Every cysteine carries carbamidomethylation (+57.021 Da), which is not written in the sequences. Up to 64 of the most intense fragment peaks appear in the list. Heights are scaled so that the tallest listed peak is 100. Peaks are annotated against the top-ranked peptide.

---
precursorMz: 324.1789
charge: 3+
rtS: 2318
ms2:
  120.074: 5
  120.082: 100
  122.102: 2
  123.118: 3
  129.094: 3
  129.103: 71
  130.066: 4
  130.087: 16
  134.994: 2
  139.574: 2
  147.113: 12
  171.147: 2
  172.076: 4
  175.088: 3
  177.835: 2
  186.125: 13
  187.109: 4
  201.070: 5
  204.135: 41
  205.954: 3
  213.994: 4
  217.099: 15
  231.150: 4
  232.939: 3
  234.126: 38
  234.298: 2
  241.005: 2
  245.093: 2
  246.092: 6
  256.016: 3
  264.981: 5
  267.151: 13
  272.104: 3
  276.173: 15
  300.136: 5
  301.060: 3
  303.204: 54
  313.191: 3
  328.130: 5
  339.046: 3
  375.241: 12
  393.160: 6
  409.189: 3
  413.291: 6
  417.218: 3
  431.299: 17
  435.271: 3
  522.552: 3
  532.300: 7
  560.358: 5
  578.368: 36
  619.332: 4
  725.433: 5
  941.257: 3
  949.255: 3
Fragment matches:
ion	m/z
y1 +K	147.113
y2 +G	204.135
y3 +V	303.204
y4 +K	431.299
y5 +F	578.368
y6 +F	725.433
b2 +MN	246.092
b3 +F	393.160
y1-H2O	129.103
y1-NH3	130.087
y2-H2O	186.125
y2-NH3	187.109
y4-H2O	413.291
int. FK	276.173
int. FKV	375.241
int. NFF	409.189
immonium F	120.082
Call: MNFFKVGK [99%]
Modifications: none; Share of listed intensity explained: 70%; Cleavages seen: 6 of 7; From protein: GTP-binding protein 8 (GTPBP8, Q8N3Z3); Position in protein: 151-158; Neutral mass: 969.515 Da

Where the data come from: The sample analysed here came from Homo sapiens. Proteins were cut into peptides with trypsin. How were the ions fragmented? By HCD.